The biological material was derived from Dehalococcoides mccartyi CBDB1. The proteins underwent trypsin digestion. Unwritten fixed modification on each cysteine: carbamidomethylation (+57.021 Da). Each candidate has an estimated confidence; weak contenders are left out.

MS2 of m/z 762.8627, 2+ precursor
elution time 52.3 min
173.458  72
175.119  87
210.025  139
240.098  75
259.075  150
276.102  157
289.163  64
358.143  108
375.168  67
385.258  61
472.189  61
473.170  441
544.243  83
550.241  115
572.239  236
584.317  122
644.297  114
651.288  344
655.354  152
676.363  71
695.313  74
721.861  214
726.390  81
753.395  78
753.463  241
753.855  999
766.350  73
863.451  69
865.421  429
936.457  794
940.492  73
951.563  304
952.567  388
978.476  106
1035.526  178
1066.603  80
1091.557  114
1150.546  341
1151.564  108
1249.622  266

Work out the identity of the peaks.
175.119  y1
259.075  b2-NH3
276.102  b2
358.143  b3-NH3
375.168  b3
472.189  b4-H2O
473.170  b4-NH3
550.241  y5
572.239  b5-NH3
651.288  y6
753.855  precursor-H2O^2
865.421  y8
936.457  y9
1035.526  y10
1150.546  y11
1249.622  y12

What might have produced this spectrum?
QM(ox)VDVATLTGACSR (99%)